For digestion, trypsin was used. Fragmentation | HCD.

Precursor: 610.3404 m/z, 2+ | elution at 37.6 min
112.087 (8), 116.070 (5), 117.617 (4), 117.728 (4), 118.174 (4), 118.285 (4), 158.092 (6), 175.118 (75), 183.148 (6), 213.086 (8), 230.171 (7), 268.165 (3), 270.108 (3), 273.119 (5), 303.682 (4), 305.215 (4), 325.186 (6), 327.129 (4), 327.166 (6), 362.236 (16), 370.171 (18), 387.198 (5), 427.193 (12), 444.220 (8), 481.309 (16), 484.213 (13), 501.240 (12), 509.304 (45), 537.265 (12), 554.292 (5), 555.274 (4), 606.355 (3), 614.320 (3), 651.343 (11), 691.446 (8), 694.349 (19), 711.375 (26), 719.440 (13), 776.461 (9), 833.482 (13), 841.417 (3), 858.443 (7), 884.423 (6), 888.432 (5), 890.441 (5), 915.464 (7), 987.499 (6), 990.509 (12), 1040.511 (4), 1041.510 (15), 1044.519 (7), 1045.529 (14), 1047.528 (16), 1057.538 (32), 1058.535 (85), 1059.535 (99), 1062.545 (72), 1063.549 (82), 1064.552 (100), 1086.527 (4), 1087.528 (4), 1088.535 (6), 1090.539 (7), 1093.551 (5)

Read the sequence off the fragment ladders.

From precursor m/z 610.3404 and charge 2+, the neutral mass comes to 1218.666 Da.

y series, C-terminal residue first, counted from water plus a proton (19.018):
y1 175.118: +156.100 = R
y3 387.198: +212.080 = a mass that would fit D + P
y4 444.220: +57.022 = G
y5 501.240: +57.020 = G
y6 614.320: +113.080 = L/I
y7 711.375: +97.055 = P
y8 858.443: +147.068 = F
Beyond the last y ion, up to the whole peptide (MH+): 361.23 = G with the terminal +304.21

b ladder as read from the N-terminus, with a proton (1.007) as the base:
b1 362.236: +361.229 = G with the terminal +304.21
b2 509.304: +147.068 = F
b3 606.355: +97.051 = P
b4 719.440: +113.085 = L/I
b5 776.461: +57.021 = G
b6 833.482: +57.021 = G
Beyond the last b ion, up to the whole peptide (MH+, less water): 368.18 = a gap (residues unknown)

Result: [TMTpro]-GFPLGG<gap 212.080>R, incomplete where a mass is shown. L is written for L/I.

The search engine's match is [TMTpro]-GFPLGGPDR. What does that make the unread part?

PD weighs 212.080, for the gap of 212.080.
Peptide mass: 1218.668 Da (calculated).

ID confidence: 99%
Peaks accounted for: 112.087 imm. R-NH3, 158.092 y1-NH3, 175.118 y1, 268.165 int PLG, 270.108 int GPD, 273.119 y2-NH3, 305.215 tag ion, 325.186 int PLGG, 327.129 int GGPD, 362.236 b1, 370.171 y3-NH3, 387.198 y3, 427.193 y4-NH3, 444.220 y4, 481.309 a2, 484.213 y5-NH3, 501.240 y5, 509.304 b2, 537.265 int PLGGPD, 606.355 b3, 614.320 y6, 691.446 a4, 694.349 y7-NH3, 711.375 y7, 719.440 b4, 776.461 b5, 833.482 b6, 841.417 y8-NH3, 858.443 y8